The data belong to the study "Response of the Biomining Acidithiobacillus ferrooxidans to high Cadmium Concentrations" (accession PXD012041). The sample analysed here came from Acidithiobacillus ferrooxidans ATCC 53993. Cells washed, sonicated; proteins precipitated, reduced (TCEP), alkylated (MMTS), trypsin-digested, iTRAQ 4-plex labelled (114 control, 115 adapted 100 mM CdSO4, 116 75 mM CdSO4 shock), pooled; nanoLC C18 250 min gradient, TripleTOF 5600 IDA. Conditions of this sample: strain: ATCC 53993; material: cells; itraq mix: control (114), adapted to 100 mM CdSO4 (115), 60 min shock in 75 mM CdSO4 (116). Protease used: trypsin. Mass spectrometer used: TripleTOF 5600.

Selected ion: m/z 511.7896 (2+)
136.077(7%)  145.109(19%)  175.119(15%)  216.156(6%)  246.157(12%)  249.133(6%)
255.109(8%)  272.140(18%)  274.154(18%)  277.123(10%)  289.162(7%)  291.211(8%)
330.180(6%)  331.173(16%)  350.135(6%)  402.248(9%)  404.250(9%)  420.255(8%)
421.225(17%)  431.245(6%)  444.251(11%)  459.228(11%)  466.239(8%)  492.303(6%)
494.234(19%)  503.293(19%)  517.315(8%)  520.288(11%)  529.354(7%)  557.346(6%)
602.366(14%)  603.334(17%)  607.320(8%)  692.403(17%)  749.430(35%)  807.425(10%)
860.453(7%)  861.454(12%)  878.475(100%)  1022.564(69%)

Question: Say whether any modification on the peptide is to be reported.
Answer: Yes, report an iTRAQ 4-plex tag on the N-terminus.

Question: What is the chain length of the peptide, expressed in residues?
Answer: Residues: 7.

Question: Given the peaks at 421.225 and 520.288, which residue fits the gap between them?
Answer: Spacing 99.063 -> valine (V), residue mass 99.068.

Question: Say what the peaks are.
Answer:
175.12 y1 +R
289.16 y2 +N
402.25 y3 +I
503.29 y4 +T
602.37 y5 +V
749.43 y6 +F
274.15 b1 +(itraq4)-E
421.23 b2 +F
520.29 b3 +V
272.14 y2-NH3
603.33 b4-H2O
246.16 a1
492.30 a3
145.11 cleaved tag

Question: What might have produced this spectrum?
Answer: (itraq4)-EFVTINR (prob. 99%)

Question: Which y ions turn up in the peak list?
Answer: y1, y2, y3, y4, y5 and y6.

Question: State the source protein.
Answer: Acyl-[acyl-carrier-protein]--UDP-N-acetylglucosamine O-acyltransferase (lpxA, A0A179B9X2), residues 91 to 97.

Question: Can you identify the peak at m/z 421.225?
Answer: m/z 421.225 = b2; the first 2 residues (EF), charge 1+.

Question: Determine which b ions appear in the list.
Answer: b1, b2 and b3.